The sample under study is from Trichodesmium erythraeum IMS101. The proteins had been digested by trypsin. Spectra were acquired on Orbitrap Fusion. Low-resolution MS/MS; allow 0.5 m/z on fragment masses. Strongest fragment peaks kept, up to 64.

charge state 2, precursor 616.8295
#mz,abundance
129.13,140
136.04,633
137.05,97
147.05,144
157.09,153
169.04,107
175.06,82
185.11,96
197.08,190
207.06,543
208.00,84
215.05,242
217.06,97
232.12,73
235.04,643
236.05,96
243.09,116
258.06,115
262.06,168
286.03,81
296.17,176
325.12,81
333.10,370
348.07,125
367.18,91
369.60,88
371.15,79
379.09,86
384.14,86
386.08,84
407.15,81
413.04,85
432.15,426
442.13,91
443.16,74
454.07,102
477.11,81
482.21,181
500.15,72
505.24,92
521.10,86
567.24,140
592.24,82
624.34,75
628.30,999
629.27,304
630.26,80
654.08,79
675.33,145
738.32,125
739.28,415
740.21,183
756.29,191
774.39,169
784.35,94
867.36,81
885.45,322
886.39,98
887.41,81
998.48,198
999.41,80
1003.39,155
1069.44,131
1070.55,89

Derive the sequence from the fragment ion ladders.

The precursor is at m/z 616.8295, its charge is 2+, and its neutral mass is 1231.644 Da.

Starting from water plus a proton (19.018), the y series reads from the C-terminus:
y1 147.05: +128.03 = K/Q
y2 262.06: +115.01 = D
y3 333.10: +71.04 = A
y4 432.15: +99.05 = V
y6 628.30: +196.15 = possibly P + V
y7 756.29: +127.99 = K/Q
y8 885.45: +129.16 = E
y9 998.48: +113.03 = L/I
Between the last y ion and the whole peptide (MH+): 234.17 = possibly A + Y, or F + S, or H + P, or M(+15.99) + S

The b-ion series, read from the N-terminus, with a start of 1.007 (one proton):
b2 235.04: +234.03 = possibly A + Y, or F + S, or H + P, or M(+15.99) + S
b3 348.07: +113.03 = L/I
b4 477.11: +129.04 = E

These steps get as far as [234.03]LE(K/Q)[196.15]VAD(K/Q), leaving the gaps open. I and L are not distinguished.

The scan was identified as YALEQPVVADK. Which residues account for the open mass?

234.03 Da is YA, whose residues add up to 234.100.
196.15 Da is PV, whose residues add up to 196.121.
The peptide's calculated mass is 1231.645 Da.

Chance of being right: 99%
Explained peaks: 129.13 = y1-H2O+, 147.05 = y1+, 207.06 = a2+, 217.06 = b2-H2O+, 235.04 = b2+, 262.06 = y2+, 333.10 = y3+, 348.07 = b3+, 432.15 = y4+, 477.11 = b4+, 500.15 = y9++, 628.30 = y6+, 629.27 = y6+ isotope, 738.32 = y7-H2O+, 756.29 = y7+, 784.35 = b7-NH3+, 867.36 = y8-H2O+, 885.45 = y8+, 886.39 = y8+ isotope, 998.48 = y9+, 999.41 = y9+ isotope, 1069.44 = y10+ or b10-NH3+